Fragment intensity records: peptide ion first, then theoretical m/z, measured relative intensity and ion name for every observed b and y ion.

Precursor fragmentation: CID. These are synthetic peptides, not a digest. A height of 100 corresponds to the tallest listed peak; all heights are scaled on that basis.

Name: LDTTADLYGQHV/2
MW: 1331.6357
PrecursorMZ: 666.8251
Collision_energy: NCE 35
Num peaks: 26
229.118 6 b2
255.145 15 y2
330.166 7 b3
383.204 5 y3
416.203 1 y7²⁺
431.214 4 b4
440.225 80 y4
451.722 2 y8²⁺
502.246 26 y9²⁺
502.251 26 b5
552.770 45 y10²⁺
603.289 97 y5
608.286 42 b11²⁺
610.283 5 y11²⁺
617.278 21 b6
716.373 34 y6
730.362 29 b7
831.400 100 y7
893.425 40 b8
902.437 56 y8
950.447 3 b9
1003.484 27 y9
1078.505 6 b10
1104.532 26 y10
1215.564 1 b11
1219.559 4 y11

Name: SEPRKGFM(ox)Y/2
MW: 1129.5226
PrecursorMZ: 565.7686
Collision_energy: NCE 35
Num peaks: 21
182.081 1 y1
217.082 4 b2
314.135 1 b3
329.117 2 y2
331.154 1 y5²⁺
401.714 1 b7²⁺
409.205 1 y6²⁺
457.731 100 y7²⁺
470.236 2 b4
475.232 10 b8²⁺
476.185 1 y3
522.253 1 y8²⁺
533.206 4 y4
598.331 3 b5
655.352 1 b6
661.301 2 y5
802.421 3 b7
817.403 1 y6
914.455 13 y7
949.456 1 b8
1043.498 1 y8

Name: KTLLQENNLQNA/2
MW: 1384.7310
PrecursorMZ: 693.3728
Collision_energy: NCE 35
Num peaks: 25
204.098 9 y2
230.150 2 b2
332.156 17 y3
343.234 7 b3
357.213 1 b6²⁺
414.235 1 b7²⁺
445.241 8 y4
456.318 31 b4
471.256 3 b8²⁺
527.798 10 b9²⁺
559.283 6 y5
584.377 34 b5
591.828 38 b10²⁺
648.849 72 b11²⁺
673.326 11 y6
713.419 18 b6
802.369 20 y7
827.462 14 b7
930.428 27 y8
941.505 19 b8
1043.512 13 y9
1054.589 75 b9
1156.596 4 y10
1182.648 100 b10
1257.643 1 y11

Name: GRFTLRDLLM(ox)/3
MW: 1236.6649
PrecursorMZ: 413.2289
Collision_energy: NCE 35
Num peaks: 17
166.053 22 y1
181.103 1 b3²⁺
214.130 1 b2
279.137 5 y2
288.169 1 b5²⁺
332.178 1 y5²⁺
366.219 1 b6²⁺
392.221 36 y3
423.733 1 b7²⁺
462.246 1 b4
480.275 16 b8²⁺
507.248 1 y4
512.778 1 y8²⁺
536.817 100 b9²⁺
575.330 1 b5
663.349 1 y5
776.433 1 y6

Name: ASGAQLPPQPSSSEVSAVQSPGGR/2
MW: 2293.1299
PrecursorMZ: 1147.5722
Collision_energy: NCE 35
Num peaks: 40
386.215 4 y4
415.194 1 b5
473.247 3 y5
528.278 7 b6
587.297 1 y12²⁺
601.305 4 y6
625.330 1 b7
630.813 1 y13²⁺
674.329 1 y14²⁺
700.374 4 y7
722.383 1 b8
771.411 3 y8
850.442 10 b9
858.443 9 y9
883.937 100 y18²⁺
940.479 9 y19²⁺
947.495 1 b10
957.511 4 y10
1004.508 2 y20²⁺
1034.526 1 b11
1040.027 1 y21²⁺
1068.538 2 y22²⁺
1086.554 1 y11
1121.559 1 b12
1173.586 1 y12
1208.591 1 b13
1260.618 2 y13
1337.633 4 b14
1347.650 1 y14
1436.702 4 b15
1444.703 27 y15
1523.734 2 b16
1572.761 1 y16
1594.771 3 b17
1669.814 5 y17
1693.839 5 b18
1766.867 48 y18
1821.898 4 b19
1879.951 1 y19
1908.930 3 b20